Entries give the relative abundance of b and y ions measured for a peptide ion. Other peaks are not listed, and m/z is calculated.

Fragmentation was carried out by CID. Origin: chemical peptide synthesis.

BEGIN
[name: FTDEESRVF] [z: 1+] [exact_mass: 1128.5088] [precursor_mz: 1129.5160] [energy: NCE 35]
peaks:
364.1503;1 b3
421.2558;2 y3
493.1929;1 b4
508.2878;42 y4
622.2355;3 b5
637.3304;20 y5
709.2675;2 b6
766.3730;100 y6
865.3687;60 b7
881.4000;12 y7
964.4371;30 b8
982.4476;28 y8
END

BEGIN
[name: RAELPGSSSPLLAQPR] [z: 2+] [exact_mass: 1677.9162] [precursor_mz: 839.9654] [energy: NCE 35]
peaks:
272.1717;11 y2
357.1881;44 b3
400.2303;6 y3
441.2638;5 y8++
470.2722;33 b4
471.2674;10 y4
491.7513;1 b10++
528.2958;1 y10++
548.2933;5 b11++
567.3250;10 b5
584.3515;10 y5
604.8353;12 b12++
605.3329;4 y12++
624.3464;8 b6
640.3539;14 b13++
661.8750;10 y13++
697.4355;1 y6
704.3832;4 b14++
711.3784;17 b7
726.3963;19 y14++
752.9095;8 b15++
794.4883;26 y7
798.4105;20 b8
881.5203;25 y8
885.4424;26 b9
968.5524;8 y9
1055.5844;6 y10
1095.5793;35 b11
1112.6058;9 y11
1208.6633;27 b12
1209.6586;100 y12
1279.7004;35 b13
1322.7427;50 y13
1407.7590;60 b14
1451.7853;10 y14
1504.8118;14 b15
1522.8224;18 y15
END

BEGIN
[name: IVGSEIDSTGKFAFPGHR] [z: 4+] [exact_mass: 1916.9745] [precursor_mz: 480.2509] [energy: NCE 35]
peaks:
156.0889;1 y4+++
175.1190;1 y1
185.1033;7 y3++
213.1598;7 b2
233.6297;6 y4++
270.1812;1 b3
277.8135;1 y7+++
307.1639;1 y5++
312.1779;1 y2
320.5118;1 y8+++
339.5190;1 y9+++
342.6824;1 y6++
357.2133;1 b4
369.1993;2 y3
373.2016;1 y10+++
402.2122;1 y11+++
416.2166;1 y7++
440.5546;1 y12+++
466.2521;10 y4
486.2558;1 b5
521.2634;1 y14+++
544.2852;1 b11++
550.2741;2 y15+++
559.2987;1 y10++
569.2812;100 y16+++
599.3399;1 b6
602.8147;15 y11++
613.3205;5 y5
653.3379;3 b13++
660.3282;6 y12++
684.3576;1 y6
714.3668;1 b7
716.8702;2 y13++
726.8721;1 b14++
775.3985;1 b15++
781.3915;1 y14++
801.3989;1 b8
831.4260;1 y7
902.4465;1 b9
1234.6313;1 b12
1305.6685;1 b13
END

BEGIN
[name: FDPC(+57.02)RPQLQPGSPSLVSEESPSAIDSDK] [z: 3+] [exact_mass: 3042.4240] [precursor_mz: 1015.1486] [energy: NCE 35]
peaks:
289.1450;1 y5++
349.1718;3 y3
360.1554;2 b3
368.1796;1 y7++
387.1736;1 b6++
451.2029;1 b7++
460.2220;1 y9++
464.1987;5 y4
507.7449;1 b8++
520.1860;1 b4
571.7742;6 b9++
577.2828;1 y5
589.2646;2 y11++
620.3006;1 b10++
648.3199;4 y6
648.8113;4 b11++
676.2872;5 b5
682.3148;2 y13++
692.3273;5 b12++
735.3519;2 y7
740.8537;3 b13++
773.3399;2 b6
782.3729;1 y15++
784.3698;3 b14++
830.8992;22 y16++
832.4047;37 y8
840.9117;16 b15++
874.4153;3 y17++
890.4460;43 b16++
901.3985;6 b7
919.4367;24 y9
933.9620;11 b17++
951.4524;100 y19++
998.4833;14 b18++
1048.4794;13 y10
1063.0046;19 b19++
1072.0237;2 y21++
1106.5206;20 b20++
1142.5411;51 b9
1177.5219;9 y11
1184.5793;12 y23++
1198.5630;2 b22++
1234.0815;7 b23++
1239.5939;1 b10
1262.6299;4 y24++
1264.5540;43 y12
1290.6235;12 b24++
1296.6154;3 b11
1342.6453;2 y25++
1348.1371;7 b25++
1363.6223;14 y13
1383.6473;13 b12
1391.1716;17 y26++
1391.6531;17 b26++
1449.1665;4 b27++
1476.7064;2 y14
1480.7002;1 b13
1563.7384;1 y15
1567.7322;1 b14
1660.7913;7 y16
1680.8163;1 b15
1747.8232;1 y17
1779.8846;1 b16
1804.8447;1 y18
1901.8975;3 y19
END

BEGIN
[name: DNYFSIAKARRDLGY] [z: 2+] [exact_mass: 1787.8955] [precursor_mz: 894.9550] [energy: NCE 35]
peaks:
352.1867;1 y3
393.1405;2 b3
467.2137;1 y4
470.2322;1 b8++
525.2961;1 y9++
540.2089;1 b4
623.3148;3 y5
625.3542;2 y11++
627.2409;1 b5
661.8518;14 b11++
698.8884;2 y12++
719.3653;25 b12++
740.3250;2 b6
775.9073;3 b13++
779.4158;2 y6
780.4201;7 y13++
804.4181;11 b14++
811.3621;1 b7
837.4415;100 y14++
850.4530;3 y7
939.4570;1 b8
978.5479;1 y8
1010.4942;1 b9
1049.5851;2 y9
1162.6691;1 y10
1166.5953;2 b10
1249.7012;1 y11
1396.7695;1 y12
1437.7234;1 b12
1559.8329;1 y13
END

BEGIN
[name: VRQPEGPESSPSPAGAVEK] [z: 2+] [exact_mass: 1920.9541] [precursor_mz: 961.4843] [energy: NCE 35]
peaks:
276.1554;2 y2
375.2238;17 y3
384.2354;20 b3
428.2322;1 y9++
446.2609;10 y4
481.2881;9 b4
503.2824;24 y5
515.2642;2 y11++
534.2595;3 b10++
574.3195;5 y6
582.7858;21 b11++
610.3307;100 b5
626.3018;3 b12++
628.3119;1 y13++
656.8226;2 y14++
667.3522;28 b6
671.3723;84 y7
674.8282;2 b13++
710.3468;12 b14++
721.3439;3 y15++
738.8575;3 b15++
758.4043;13 y8
764.4050;6 b7
769.8703;9 y16++
774.3761;51 b16++
823.9103;27 b17++
833.8996;3 y17++
855.4570;81 y9
888.4316;40 b18++
893.4476;80 b8
911.9501;9 y18++
942.4891;31 y10
980.4796;25 b9
1029.5211;50 y11
1067.5116;67 b10
1158.5637;2 y12
1164.5643;15 b11
1251.5964;82 b12
1255.6165;19 y13
1312.6379;80 y14
1348.6492;2 b13
1419.6863;30 b14
1441.6805;2 y15
1476.7078;15 b15
1538.7333;29 y16
1547.7449;34 b16
1646.8132;44 b17
1666.7919;3 y17
1775.8558;13 b18
END

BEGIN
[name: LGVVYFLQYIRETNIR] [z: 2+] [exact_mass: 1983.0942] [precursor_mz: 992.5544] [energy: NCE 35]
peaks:
288.2030;4 y2
369.2496;8 b4
402.2459;11 y3
503.2936;95 y4
532.3130;15 b5
532.7960;15 y8++
596.8253;12 y9++
632.3362;74 y5
653.3673;13 y10++
676.8899;4 b11++
679.3813;26 b6
726.9016;15 y11++
741.4112;5 b12++
788.4373;18 y6
791.9351;3 b13++
792.4655;19 b7
808.4332;43 y12++
848.9565;8 b14++
857.9674;57 y13++
901.5214;13 y7
905.4985;15 b15++
907.5016;32 y14++
920.5240;21 b8
936.0123;14 y15++
1064.5847;19 y8
1083.5874;27 b9
1192.6433;14 y9
1196.6714;10 b10
1305.7274;12 y10
1352.7725;50 b11
1452.7958;10 y11
1481.8151;100 b12
1582.8628;23 b13
1615.8591;7 y12
1696.9058;38 b14
1714.9275;2 y13
1809.9897;71 b15
1813.9960;1 y14
END

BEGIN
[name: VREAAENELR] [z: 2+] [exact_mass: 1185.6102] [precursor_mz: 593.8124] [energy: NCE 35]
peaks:
175.1190;6 y1
256.1768;5 b2
264.1505;1 b5++
288.2030;71 y2
366.1878;1 y6++
385.2194;4 b3
417.2456;2 y3
450.2145;3 b8++
456.2565;3 b4
466.2276;1 y8++
506.7565;1 b9++
527.2936;6 b5
531.2885;25 y4
544.2782;3 y9++
656.3362;24 b6
660.3311;7 y5
731.3682;11 y6
770.3792;10 b7
802.4053;17 y7
899.4218;100 b8
931.4479;30 y8
1012.5058;18 b9
END

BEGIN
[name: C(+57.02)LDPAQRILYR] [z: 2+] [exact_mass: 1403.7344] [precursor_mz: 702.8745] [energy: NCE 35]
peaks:
274.1220;1 b2
338.1823;1 y2
389.1489;1 b3
421.2029;1 b7++
451.2664;1 y3
460.2773;1 y7++
477.7449;1 b8++
486.2017;1 b4
508.8036;100 y8++
534.2869;1 b9++
557.2388;1 b5
564.3504;2 y4
566.3171;2 y9++
622.8591;1 y10++
685.2974;14 b6
720.4515;2 y5
841.3985;1 b7
848.5101;1 y6
919.5472;1 y7
954.4825;1 b8
1016.6000;1 y8
1067.5667;1 b9
1230.6300;2 b10
END

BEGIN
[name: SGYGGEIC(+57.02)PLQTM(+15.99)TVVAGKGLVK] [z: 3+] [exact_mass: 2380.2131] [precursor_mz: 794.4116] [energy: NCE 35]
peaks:
246.1812;1 y2
301.2052;1 y6++
308.1241;2 b3
336.7238;1 y7++
359.2653;1 y3
365.1456;2 b4
386.2580;1 y8++
416.2867;2 y4
422.1670;2 b5
486.3160;1 y10++
544.3817;1 y5
551.2096;11 b6
601.4032;5 y6
610.3575;3 y12++
664.2937;18 b7
672.4403;5 y7
674.3868;3 y13++
730.9289;7 y14++
771.5087;9 y8
779.4553;50 y15++
824.3243;8 b8
859.4706;100 y16++
870.5771;1 y9
916.0126;69 y17++
921.3771;1 b9
971.6248;3 y10
980.5339;20 y18++
1009.0447;33 y19++
1034.4612;3 b10
1037.5554;64 y20++
1118.6602;2 y11
1119.0870;2 y21++
1162.5198;2 b11
1219.7079;1 y12
1263.5674;1 b12
1347.7665;1 y13
1410.6028;1 b13
1460.8505;1 y14
1511.6505;1 b14
1709.7874;1 b16
1837.8459;1 b18
END

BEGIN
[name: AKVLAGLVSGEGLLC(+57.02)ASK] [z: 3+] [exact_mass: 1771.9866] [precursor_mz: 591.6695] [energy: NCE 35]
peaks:
200.1394;5 b2
206.6496;1 b4++
233.1099;1 y4++
234.1448;15 y2
242.1681;2 b5++
289.6520;7 y5++
299.2078;2 b3
305.1819;17 y3
327.2209;3 b7++
346.1940;4 y6++
374.7047;7 y7++
376.7551;11 b8++
412.2918;18 b4
420.2711;12 b9++
439.2260;7 y8++
448.7818;5 b10++
465.2126;100 y4
467.7368;18 y9++
483.3289;20 b5
511.2528;44 y10++
513.3031;53 b11++
540.3504;10 b6
541.8138;22 b12++
560.7870;27 y11++
578.2966;99 y5
598.3559;9 b13++
617.3290;6 y12++
645.8397;27 y13++
653.4344;45 b7
654.8979;47 b14++
681.3583;20 y14++
691.3807;25 y6
734.9133;24 b15++
737.9003;4 y15++
748.4022;87 y7
752.5029;50 b8
770.4318;44 b16++
787.4346;10 y16++
813.9478;63 b17++
839.5349;17 b9
851.4820;1 y17++
877.4448;18 y8
896.5564;5 b10
934.4662;24 y9
1021.4983;28 y10
1025.5990;9 b11
1082.6205;10 b12
1120.5667;1 y11
1195.7045;5 b13
1290.6722;1 y13
1308.7886;1 b14
END